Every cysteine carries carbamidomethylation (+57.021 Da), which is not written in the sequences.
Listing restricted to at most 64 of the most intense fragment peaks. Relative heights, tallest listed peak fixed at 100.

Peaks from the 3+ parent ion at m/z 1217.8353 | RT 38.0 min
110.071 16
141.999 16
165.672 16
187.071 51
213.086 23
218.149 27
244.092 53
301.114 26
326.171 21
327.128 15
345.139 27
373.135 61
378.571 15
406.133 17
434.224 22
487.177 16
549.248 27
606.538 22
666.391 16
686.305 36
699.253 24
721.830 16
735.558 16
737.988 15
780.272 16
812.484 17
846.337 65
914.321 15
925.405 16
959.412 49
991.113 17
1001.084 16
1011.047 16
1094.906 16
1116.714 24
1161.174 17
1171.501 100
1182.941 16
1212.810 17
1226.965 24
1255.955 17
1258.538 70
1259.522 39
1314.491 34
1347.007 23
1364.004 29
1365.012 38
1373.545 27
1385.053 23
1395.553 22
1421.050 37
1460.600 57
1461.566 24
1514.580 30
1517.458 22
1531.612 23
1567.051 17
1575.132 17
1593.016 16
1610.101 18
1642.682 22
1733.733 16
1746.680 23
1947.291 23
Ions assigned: imm H = 110.07, b2 = 187.07, internal PD = 213.09, y2 = 218.15, b3 = 244.09, internal GEN = 301.11, internal PDI = 326.17, internal NPD = 327.13, a4 = 345.14, b4 = 373.14, y4 = 434.22, b5 = 487.18, y5 = 549.25, y6 = 686.31, b7 = 699.25, y7 = 846.34, y8 = 959.41, y10 = 1171.50, y11 = 1258.54, y12 = 1373.55, y13 = 1460.60, y14-NH3 = 1514.58, y14 = 1531.61, y15-NH3 = 1642.68
Interpretation: ADGENPDILTHCEHDSNSQASDSPDICHDSEAK (confidence 99%)
Modified residues: only the fixed ones
Precursor error: +2.3 ppm
Matched intensity: 52%
From protein: Protein prune homolog 2 (PRUNE2, Q8WUY3)
Species: Homo sapiens

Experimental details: Sample from Homo sapiens. Sample conditions: clinical group: histologically normal; time: adult; material: urinary bladder; extract: basic reversed-phase peptide fractionation; method: basic reversed-phase fractionation, LTQ Orbitrap Elite; fraction: 13. Cleavage enzyme: trypsin. Peptide fragmentation: HCD.